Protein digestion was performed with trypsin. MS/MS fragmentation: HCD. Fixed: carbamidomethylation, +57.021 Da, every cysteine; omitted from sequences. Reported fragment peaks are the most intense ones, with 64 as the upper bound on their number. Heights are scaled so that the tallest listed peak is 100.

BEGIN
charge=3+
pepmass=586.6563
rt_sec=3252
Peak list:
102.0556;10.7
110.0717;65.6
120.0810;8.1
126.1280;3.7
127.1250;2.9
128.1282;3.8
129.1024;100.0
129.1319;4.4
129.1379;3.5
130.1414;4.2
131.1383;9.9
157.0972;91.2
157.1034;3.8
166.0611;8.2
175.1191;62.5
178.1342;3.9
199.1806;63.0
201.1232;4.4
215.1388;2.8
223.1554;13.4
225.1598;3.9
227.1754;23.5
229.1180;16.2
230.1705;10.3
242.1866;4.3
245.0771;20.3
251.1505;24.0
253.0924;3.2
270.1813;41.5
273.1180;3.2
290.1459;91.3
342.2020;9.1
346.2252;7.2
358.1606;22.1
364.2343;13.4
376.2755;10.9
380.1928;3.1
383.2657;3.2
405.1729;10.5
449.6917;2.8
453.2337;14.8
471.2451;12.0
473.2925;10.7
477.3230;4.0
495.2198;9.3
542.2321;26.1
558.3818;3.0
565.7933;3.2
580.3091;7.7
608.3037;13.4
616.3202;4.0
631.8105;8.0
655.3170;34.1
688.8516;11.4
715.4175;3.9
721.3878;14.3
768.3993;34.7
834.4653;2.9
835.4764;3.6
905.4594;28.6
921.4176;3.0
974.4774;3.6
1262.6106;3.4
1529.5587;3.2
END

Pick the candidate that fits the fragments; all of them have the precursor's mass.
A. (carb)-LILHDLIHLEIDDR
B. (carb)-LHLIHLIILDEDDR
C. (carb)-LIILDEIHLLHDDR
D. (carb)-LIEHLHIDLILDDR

C, sequence (carb)-LIILDEIHLLHDDR.

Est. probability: 99%
Annotated peaks:
a1	129.1024
y2	290.1459
b1	157.0972
immonium H	110.0717
int(II-CO)	199.1806
y1	175.1191
b2	270.1813
y6	768.3993
y5	655.3170
y7	905.4594
y4	542.2321
int(IH)	251.1505
int(II)	227.1754
int(LDE)	358.1606
int(DE)	245.0771
int(LD)	229.1180
y7++	453.2337
int(IHL)	364.2343
int(IH-CO)	223.1554
int(ILDE)	471.2451
immonium E	102.0556
y3	405.1729
int(DEIH)	495.2198
int(ILD)	342.2020
y10++	631.8105
int(LD-CO)	201.1232
a2	242.1866
y10	1262.6106
b3	383.2657
y2-NH3	273.1180
int(HD)	253.0924
int(EIH)	380.1928